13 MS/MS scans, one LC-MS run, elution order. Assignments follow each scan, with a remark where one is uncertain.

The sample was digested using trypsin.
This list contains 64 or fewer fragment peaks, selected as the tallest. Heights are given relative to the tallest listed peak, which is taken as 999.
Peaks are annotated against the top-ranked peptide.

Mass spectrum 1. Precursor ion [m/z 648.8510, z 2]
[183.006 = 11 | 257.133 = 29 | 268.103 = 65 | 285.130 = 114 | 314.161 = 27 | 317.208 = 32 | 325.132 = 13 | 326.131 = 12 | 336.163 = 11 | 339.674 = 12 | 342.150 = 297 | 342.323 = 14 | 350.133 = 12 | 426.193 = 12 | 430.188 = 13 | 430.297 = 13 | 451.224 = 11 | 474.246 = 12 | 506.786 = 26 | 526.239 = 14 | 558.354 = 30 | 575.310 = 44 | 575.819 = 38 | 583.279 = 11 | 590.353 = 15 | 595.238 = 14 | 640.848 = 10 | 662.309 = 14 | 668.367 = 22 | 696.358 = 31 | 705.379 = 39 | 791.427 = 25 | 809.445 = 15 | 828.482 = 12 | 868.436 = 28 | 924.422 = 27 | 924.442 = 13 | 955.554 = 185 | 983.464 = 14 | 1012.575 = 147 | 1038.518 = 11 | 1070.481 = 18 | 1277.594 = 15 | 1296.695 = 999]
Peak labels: nothing assigned
Leading candidate: no confident match

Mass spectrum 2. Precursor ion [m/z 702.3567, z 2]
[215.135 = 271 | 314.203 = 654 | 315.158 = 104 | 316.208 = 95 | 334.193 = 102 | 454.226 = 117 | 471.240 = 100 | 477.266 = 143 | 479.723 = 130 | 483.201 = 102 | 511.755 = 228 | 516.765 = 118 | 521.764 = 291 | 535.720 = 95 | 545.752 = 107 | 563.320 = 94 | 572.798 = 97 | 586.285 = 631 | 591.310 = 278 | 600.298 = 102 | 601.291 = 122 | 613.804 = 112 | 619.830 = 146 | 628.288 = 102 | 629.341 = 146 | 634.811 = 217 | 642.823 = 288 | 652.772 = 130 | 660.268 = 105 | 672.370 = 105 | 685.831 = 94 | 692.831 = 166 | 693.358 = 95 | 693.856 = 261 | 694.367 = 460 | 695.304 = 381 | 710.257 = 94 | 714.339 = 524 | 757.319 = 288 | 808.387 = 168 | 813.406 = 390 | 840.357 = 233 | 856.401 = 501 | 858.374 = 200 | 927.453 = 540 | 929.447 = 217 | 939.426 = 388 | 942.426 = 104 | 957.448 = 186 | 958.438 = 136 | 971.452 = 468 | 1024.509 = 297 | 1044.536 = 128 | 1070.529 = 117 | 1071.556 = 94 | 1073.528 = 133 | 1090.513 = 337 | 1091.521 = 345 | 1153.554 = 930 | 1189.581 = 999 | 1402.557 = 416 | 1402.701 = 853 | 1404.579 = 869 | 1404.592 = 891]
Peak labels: 334.19 y3 +TLT; 600.30 y5 +HE; 714.34 y6 +N; 813.41 y7 +V; 927.45 y8 +N; 1090.51 y9 +Y; 545.75 y9++; 1189.58 y10 +V; 215.14 b2 +TI; 314.20 b3 +V; 477.27 b4 +Y; 591.31 b5 +N; 471.24 b8++ +VNH; 1070.53 b9 +E; 586.29 b10++ +T; 642.82 b11++ +L; 672.37 b6-H2O; 1153.55 b10-H2O; 693.36 precursor-H2O++; 693.86 precursor-NH3++; 1091.52 y9 isotope
Leading candidate: TIVYNVNHETLT
Est. probability: 0.99
Lower-ranked matches: nothing close
Elemental formula: C62H98N16O21

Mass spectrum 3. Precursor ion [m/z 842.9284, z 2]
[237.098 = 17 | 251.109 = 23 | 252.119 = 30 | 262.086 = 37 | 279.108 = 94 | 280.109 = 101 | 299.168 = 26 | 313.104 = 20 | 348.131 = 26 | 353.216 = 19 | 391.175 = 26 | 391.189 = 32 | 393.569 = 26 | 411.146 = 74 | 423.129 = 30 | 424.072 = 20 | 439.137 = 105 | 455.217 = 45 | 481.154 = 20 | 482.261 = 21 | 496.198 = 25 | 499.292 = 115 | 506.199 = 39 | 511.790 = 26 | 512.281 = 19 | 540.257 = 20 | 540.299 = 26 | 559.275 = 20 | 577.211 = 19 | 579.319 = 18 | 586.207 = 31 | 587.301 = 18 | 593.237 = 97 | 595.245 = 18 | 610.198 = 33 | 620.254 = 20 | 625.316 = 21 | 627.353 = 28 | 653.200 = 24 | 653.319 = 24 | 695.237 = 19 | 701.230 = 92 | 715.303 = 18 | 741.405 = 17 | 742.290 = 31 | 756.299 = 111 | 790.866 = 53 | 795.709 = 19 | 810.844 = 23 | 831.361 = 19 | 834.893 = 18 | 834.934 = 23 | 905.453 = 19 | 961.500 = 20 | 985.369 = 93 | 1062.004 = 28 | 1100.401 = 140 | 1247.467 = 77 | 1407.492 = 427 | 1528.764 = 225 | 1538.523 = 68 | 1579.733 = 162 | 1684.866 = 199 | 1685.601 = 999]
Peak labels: 499.29 y5; 627.35 y6 +Q; 741.41 y7 +N; 961.50 y9 +GY; 1528.76 y14; 353.22 b4; 482.26 b5 +E
Leading candidate: GVPVEEIGYNQPAGVR
Est. probability: 0.70
Lower-ranked matches: other [0.30]

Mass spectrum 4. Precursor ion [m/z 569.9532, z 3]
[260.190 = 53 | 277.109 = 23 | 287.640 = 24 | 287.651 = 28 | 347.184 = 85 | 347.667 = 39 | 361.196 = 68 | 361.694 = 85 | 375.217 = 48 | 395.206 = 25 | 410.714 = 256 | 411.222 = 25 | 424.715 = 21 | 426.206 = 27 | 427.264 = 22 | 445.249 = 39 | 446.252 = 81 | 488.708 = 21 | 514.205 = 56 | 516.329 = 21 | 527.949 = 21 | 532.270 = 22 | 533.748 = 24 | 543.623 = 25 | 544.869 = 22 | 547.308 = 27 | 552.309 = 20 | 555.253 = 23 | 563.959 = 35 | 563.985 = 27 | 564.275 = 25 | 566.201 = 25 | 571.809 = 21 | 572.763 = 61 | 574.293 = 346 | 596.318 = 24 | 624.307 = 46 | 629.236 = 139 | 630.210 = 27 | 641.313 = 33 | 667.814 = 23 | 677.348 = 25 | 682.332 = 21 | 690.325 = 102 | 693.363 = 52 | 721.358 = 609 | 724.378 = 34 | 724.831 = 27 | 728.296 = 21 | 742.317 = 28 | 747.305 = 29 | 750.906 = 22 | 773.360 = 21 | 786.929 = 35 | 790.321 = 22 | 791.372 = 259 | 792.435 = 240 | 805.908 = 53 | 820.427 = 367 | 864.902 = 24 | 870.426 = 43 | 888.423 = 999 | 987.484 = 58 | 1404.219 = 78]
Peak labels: 260.19 y2 +IK; 375.22 y3 +D; 446.25 y4 +A; 690.33 y6 +DE; 791.37 y7 +T; 888.42 y8 +P; 987.48 y9 +V; 805.91 y14++; 445.25 b4; 574.29 b5 +E; 287.65 b5++; 721.36 b6 +F; 820.43 b7 +V; 410.71 b7++; 724.83 b13++; 773.36 y7-H2O; 870.43 y8-H2O; 693.36 a6; 792.44 a7; 563.96 precursor-H2O+++; 564.28 precursor-NH3+++; 624.31 internal PLHEF; 629.24 internal PTDEAD
Leading candidate: PPLHEFVPTDEADIK
Est. probability: 0.99
Lower-ranked matches: nothing close
Elemental formula: C78H118N18O25

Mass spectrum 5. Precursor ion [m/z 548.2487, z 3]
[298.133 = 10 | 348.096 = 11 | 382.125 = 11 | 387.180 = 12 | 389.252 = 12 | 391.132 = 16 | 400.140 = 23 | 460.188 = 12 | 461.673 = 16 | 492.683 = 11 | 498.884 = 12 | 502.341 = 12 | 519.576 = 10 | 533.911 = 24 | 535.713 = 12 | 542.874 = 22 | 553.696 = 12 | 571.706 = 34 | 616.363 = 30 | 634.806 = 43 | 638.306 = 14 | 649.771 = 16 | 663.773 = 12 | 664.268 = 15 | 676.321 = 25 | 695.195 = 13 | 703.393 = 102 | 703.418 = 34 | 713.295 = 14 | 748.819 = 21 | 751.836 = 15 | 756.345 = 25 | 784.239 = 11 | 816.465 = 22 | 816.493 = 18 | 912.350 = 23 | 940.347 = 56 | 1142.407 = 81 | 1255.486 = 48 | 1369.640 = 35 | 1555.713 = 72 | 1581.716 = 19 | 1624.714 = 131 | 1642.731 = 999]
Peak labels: 616.36 y6; 703.39 y7 +S; 816.47 y8 +I; 634.81 y12++; 1369.64 y13 +T; 1555.71 y15 +GE; 940.35 b9; 1142.41 b11 +SD; 1255.49 b12 +L; 676.32 y13-H2O++; 912.35 a9; 1642.73 precursor
Leading candidate: SGETPDTTISDLAVAK and a calcium ion in place of two protons (+37.947 Da), position not fixed by the fragments
Est. probability: 0.90
Lower-ranked matches: nothing close

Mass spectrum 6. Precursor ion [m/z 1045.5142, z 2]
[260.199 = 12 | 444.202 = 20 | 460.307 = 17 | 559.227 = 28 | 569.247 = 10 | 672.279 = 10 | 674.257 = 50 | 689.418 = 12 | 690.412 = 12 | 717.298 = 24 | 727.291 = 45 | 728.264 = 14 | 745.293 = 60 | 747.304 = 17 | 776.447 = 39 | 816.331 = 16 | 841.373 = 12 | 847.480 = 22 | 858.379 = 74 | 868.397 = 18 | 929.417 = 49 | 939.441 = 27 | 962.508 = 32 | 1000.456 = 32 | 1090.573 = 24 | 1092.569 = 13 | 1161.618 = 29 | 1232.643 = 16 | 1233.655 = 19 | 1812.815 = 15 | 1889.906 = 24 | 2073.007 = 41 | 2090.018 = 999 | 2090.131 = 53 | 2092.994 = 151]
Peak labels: 260.20 y2 +IK; 460.31 y4 +SL; 689.42 y6 +TQ; 776.45 y7 +S; 847.48 y8 +A; 962.51 y9 +D; 1090.57 y10 +Q; 1161.62 y11 +A; 1232.64 y12 +A; 1889.91 y18; 444.20 b4; 559.23 b5 +D; 674.26 b6 +D; 745.29 b7 +A; 858.38 b8 +L; 929.42 b9 +A; 1000.46 b10 +A; 727.29 b7-H2O; 728.26 b7-NH3; 1812.82 b18-H2O; 717.30 a7; 2090.02 precursor; 1233.66 y12 isotope
Leading candidate: ISQDDDALAAQDASTQSLIK
Est. probability: 0.99
Lower-ranked matches: nothing close
Elemental formula: C86H144N24O36

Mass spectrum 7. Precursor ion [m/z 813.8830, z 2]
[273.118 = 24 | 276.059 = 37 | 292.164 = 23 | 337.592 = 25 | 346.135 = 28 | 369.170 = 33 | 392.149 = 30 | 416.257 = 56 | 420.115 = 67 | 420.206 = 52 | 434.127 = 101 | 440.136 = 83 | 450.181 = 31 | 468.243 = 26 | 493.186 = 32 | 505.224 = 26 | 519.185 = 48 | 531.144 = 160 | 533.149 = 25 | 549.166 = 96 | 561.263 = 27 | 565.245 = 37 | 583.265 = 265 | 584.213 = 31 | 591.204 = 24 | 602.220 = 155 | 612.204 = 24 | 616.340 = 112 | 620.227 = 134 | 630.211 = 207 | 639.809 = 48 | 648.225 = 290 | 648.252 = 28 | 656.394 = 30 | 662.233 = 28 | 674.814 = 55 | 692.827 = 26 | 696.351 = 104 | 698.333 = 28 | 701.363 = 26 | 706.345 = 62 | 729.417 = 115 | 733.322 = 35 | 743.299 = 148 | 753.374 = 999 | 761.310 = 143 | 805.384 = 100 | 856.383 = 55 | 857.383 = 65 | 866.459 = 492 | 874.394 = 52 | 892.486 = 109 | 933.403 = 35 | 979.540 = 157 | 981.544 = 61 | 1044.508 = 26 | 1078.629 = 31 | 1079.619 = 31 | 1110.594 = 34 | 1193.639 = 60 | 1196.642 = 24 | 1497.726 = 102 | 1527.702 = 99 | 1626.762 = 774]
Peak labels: 420.21 y4; 583.27 y5 +Y; 696.35 y6 +L; 753.37 y7 +G; 866.46 y8 +I; 979.54 y9 +I; 1078.63 y10 +V; 1193.64 y11 +N(deam); 1497.73 y14 +SGC(cam); 434.13 b4; 549.17 b5 +N(deam); 648.23 b6 +V; 761.31 b7 +I; 874.39 b8 +I; 1044.51 b10 +GL; 531.14 b5-H2O; 630.21 b6-H2O; 743.30 b7-H2O; 856.38 b8-H2O; 857.38 b8-NH3; 620.23 a6; 805.38 precursor-NH3++; 1626.76 precursor; 420.12 internal SGC(cam)N(deam)
Leading candidate: ESGC(cam)N(deam)VIIGLYEGSK
Est. probability: 0.99
Lower-ranked matches: nothing close
Elemental formula: C69H111N17O26S

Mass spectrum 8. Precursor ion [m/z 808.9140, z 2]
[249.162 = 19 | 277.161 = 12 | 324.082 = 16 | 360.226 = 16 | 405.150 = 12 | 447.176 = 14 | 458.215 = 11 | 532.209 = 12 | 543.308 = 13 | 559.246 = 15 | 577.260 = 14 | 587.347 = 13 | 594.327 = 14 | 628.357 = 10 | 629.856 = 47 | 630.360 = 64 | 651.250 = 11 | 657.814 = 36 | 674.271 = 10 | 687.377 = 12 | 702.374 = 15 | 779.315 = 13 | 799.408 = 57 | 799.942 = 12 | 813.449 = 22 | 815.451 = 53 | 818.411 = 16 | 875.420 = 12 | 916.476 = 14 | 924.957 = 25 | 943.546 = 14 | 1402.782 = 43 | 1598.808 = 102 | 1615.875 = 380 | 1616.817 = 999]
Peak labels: 360.23 y4; 587.35 y6 +QV; 702.37 y7 +D; 815.45 y8 +L; 943.55 y9 +K; 629.86 y12++ +PFA; 687.38 y13++ +D; 674.27 b6; 657.81 b12++; 1616.82 precursor; 630.36 y12++ isotope
Leading candidate: ENDPFAKLDQVGVGK
Est. probability: 0.90
Lower-ranked matches: nothing close
Elemental formula: C71H113N19O24

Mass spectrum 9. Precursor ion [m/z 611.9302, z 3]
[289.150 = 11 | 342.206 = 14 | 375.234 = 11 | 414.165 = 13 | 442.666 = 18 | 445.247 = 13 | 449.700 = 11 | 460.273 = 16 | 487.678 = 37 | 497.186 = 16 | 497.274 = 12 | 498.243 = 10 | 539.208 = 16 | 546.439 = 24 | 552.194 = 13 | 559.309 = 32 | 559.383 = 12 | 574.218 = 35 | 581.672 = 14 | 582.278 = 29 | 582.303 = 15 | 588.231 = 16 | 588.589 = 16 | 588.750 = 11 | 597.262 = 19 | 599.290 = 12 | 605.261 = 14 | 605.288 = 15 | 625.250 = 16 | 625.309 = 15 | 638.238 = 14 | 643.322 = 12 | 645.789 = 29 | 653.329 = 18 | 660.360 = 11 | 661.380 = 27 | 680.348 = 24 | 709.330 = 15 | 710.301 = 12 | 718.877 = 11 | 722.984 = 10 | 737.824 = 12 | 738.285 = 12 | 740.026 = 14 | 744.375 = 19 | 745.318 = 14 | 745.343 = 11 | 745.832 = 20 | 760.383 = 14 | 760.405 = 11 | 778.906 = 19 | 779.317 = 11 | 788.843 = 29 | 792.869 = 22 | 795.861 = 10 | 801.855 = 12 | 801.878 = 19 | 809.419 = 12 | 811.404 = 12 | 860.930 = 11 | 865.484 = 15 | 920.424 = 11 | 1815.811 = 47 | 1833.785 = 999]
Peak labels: 559.31 y5; 660.36 y6 +T; 449.70 y8++ +E(ca)A; 588.75 y10++ +YD; 745.32 y13++ +AEI; 801.88 y14++ +I; 342.21 y3-NH3; 792.87 y14-H2O++; 1833.79 precursor
Leading candidate: AC(cam)IAEIYDEATAEAIR, carrying a calcium ion in place of two protons (+37.947 Da) at an undetermined site
Est. probability: 0.40
Lower-ranked matches: other [0.60]

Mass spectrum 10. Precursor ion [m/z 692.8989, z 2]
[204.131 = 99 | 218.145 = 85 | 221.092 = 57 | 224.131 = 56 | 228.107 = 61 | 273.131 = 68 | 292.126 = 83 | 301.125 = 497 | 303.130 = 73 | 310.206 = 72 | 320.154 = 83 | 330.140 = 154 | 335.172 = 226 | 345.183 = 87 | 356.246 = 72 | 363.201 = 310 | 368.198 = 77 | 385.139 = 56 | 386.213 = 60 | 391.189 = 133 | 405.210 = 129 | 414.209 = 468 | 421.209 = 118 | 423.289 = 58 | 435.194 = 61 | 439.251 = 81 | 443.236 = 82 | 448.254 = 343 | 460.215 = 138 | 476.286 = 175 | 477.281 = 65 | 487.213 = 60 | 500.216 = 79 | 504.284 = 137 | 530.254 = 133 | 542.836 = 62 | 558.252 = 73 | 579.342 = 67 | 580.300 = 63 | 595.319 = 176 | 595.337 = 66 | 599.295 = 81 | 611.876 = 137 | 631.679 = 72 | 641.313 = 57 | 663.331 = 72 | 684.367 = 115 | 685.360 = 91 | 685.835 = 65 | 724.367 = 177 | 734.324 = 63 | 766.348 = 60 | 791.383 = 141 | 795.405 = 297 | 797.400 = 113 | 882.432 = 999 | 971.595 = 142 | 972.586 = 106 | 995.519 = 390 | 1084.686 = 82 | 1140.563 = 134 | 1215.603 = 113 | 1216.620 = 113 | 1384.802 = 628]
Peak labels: nothing assigned
Leading candidate: none found

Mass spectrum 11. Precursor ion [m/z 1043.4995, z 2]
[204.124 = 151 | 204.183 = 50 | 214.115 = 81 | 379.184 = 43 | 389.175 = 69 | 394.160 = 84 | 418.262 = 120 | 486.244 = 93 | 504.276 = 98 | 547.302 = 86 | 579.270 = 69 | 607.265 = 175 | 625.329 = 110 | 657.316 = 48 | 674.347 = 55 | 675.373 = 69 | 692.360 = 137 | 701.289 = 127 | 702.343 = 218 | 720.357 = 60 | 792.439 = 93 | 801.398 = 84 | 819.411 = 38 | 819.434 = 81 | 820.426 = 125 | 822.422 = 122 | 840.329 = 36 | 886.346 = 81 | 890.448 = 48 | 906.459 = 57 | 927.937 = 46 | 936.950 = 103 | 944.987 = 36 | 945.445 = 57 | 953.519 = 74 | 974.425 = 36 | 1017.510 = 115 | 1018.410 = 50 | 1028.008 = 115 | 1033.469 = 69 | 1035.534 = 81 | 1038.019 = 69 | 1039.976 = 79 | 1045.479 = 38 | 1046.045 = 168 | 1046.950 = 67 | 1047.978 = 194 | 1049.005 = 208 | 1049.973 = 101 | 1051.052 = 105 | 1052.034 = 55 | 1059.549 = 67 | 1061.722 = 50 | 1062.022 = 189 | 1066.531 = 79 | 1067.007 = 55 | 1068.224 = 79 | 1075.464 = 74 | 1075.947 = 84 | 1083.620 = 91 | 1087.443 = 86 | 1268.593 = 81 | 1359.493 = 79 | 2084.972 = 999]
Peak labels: 418.26 y4; 547.30 y5 +E; 675.37 y6 +Q; 1033.47 y9 +DEN; 936.95 y16++; 214.12 b2 +(cam)-GV; 607.27 b5 +YET; 720.36 b6 +L; 819.43 b7 +V; 906.46 b8 +S; 927.94 y16-H2O++; 702.34 b6-H2O; 1035.53 b9-H2O; 692.36 a6
Leading candidate: (cam)-GVYETLVSFDENQELTGK
Est. probability: 0.75
Lower-ranked matches: other [0.25]

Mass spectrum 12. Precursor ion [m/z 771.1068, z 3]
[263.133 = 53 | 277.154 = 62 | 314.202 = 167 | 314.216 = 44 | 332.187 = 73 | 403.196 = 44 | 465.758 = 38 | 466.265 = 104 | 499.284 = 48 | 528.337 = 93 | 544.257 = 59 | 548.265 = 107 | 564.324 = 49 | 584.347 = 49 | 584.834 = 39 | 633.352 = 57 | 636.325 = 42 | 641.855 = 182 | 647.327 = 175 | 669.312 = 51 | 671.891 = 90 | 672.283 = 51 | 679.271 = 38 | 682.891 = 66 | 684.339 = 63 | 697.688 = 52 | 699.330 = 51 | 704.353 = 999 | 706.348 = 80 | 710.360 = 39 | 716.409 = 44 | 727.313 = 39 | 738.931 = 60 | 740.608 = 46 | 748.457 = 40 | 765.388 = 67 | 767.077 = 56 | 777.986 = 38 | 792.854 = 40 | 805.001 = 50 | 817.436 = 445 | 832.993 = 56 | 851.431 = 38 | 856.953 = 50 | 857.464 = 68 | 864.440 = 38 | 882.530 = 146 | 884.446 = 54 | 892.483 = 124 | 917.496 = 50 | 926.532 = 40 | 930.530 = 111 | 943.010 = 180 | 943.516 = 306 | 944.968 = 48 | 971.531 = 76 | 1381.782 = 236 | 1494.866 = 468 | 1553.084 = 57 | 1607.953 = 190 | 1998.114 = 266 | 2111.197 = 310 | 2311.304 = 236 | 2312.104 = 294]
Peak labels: nothing assigned
Leading candidate: no peptide assigned

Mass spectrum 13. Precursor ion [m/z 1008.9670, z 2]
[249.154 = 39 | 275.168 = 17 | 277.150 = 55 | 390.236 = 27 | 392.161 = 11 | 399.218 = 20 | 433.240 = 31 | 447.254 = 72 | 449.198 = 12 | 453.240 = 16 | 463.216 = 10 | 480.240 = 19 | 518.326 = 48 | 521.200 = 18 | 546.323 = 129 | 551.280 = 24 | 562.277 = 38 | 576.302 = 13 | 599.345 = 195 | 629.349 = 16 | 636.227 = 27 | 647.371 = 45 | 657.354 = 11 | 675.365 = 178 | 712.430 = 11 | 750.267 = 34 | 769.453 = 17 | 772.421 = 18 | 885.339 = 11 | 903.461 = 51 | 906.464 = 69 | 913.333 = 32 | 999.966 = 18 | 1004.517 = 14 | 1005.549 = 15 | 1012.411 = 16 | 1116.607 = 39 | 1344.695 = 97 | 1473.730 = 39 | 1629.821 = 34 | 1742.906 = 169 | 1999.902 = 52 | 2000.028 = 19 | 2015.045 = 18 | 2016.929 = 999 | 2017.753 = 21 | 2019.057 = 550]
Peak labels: nothing assigned
Leading candidate: none found